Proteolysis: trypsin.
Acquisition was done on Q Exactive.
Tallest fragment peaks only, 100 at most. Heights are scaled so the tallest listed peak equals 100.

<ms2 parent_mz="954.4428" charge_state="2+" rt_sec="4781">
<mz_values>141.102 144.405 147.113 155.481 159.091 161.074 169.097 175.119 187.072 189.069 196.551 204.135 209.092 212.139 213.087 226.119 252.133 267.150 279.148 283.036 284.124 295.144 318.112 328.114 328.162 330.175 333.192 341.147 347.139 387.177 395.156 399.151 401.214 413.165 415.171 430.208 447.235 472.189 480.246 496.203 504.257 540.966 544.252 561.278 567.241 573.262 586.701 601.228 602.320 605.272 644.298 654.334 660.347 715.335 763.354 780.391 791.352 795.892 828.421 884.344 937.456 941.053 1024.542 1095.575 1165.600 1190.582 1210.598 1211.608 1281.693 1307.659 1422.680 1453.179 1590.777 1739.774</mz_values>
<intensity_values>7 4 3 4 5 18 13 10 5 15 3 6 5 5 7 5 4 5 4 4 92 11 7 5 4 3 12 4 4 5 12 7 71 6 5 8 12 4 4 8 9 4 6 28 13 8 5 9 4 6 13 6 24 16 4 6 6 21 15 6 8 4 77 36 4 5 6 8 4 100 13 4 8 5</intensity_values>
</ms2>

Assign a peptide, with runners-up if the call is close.
GMEPADPDAPVLAAGDPER (confidence 0.99)

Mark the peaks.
{"175.119": "y1+", "401.214": "y3+", "573.262": "y5+", "644.298": "y6+", "715.335": "y7+", "828.421": "y8+", "1024.542": "y10+", "1095.575": "y11+", "1210.598": "y12+", "1307.659": "y13+", "654.334": "y13++", "1422.680": "y14+", "1590.777": "y16+", "795.892": "y16++", "189.069": "b2+", "318.112": "b3+", "601.228": "b6+", "884.344": "b9+", "504.257": "y10-NH3++", "161.074": "a2+", "141.102": "int PA-CO", "169.097": "int PA", "187.072": "int AD", "213.087": "int DP", "284.124": "int PAD", "328.114": "int DPD", "341.147": "int AGDP", "399.151": "int ADPD", "413.165": "int EPAD", "480.246": "int PDAPV", "496.203": "int PADPD", "567.241": "int PADPDA", "1211.608": "y12+ M+1"}

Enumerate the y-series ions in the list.
y1, y3, y5, y6, y7, y8, y10, y11, y12, y13, y14 and y16.

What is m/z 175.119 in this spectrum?
m/z 175.119 represents y1+, namely the last residue (R), charge 1+.

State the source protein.
Uncharacterized oxidoreductase YjmC-like (LOC115587339, A0A671UD72), residues 301 to 319.

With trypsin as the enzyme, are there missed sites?
No, none.